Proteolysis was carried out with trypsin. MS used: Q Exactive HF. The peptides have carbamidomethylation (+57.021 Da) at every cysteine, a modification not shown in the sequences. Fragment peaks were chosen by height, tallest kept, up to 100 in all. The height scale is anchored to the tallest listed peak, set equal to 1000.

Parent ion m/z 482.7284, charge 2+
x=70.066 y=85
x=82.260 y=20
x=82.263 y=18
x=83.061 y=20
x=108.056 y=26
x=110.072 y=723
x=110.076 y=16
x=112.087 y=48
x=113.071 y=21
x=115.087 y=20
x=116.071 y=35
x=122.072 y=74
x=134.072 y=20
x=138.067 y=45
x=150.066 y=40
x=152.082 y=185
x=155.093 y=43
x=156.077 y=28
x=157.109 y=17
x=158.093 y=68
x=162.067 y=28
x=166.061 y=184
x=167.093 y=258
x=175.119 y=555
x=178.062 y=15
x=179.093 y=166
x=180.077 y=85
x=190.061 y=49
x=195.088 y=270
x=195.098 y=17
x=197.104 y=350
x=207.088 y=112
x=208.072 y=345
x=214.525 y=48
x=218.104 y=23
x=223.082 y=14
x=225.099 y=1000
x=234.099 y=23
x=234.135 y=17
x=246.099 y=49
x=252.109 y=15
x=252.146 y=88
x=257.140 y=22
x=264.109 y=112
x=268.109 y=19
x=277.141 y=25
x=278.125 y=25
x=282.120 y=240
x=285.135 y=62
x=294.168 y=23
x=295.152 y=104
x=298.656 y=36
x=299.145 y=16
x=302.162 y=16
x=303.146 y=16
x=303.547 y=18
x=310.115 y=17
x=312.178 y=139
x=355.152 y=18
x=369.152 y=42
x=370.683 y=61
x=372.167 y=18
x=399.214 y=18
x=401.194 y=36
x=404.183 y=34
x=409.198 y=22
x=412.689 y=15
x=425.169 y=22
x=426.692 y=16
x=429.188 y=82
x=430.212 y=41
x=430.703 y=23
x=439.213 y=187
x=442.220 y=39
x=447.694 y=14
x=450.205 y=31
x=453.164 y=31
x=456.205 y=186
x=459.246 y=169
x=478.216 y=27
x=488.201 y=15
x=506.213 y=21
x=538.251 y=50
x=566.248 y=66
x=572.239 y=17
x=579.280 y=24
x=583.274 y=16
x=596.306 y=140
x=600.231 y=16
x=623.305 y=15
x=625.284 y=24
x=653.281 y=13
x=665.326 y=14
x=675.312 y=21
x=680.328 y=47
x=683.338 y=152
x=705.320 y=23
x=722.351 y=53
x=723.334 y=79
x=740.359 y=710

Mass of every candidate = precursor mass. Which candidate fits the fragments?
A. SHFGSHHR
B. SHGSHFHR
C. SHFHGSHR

The answer is SHGSHFHR, option B. Series b and y, matched ions: 9 for A, 14 for B and 10 for C.

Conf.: near certain
Fragment assignments:
Imm-H	110.072
Imm-R-NH3	112.087
y1-H2O	157.109
y1-NH3	158.093
internal HG-CO	167.093
y1	175.119
internal HG	195.088
a2	197.104
b2-H2O	207.088
b2	225.099
internal HF-CO	257.140
b3-H2O	264.109
b3	282.120
internal HF	285.135
y2-H2O	294.168
y2-NH3	295.152
y4 2+	298.656
y2	312.178
b4	369.152
y6 2+	370.683
internal SHF	372.167
internal GSHF	429.188
y7-H2O 2+	430.212
y7-NH3 2+	430.703
y7 2+	439.213
y3-NH3	442.220
y3	459.246
a5	478.216
b5-H2O	488.201
b5	506.213
y4-NH3	579.280
y4	596.306
a6	625.284
b6	653.281
y5-H2O	665.326
y5	683.338
y6-H2O	722.351
y6-NH3	723.334
y6	740.359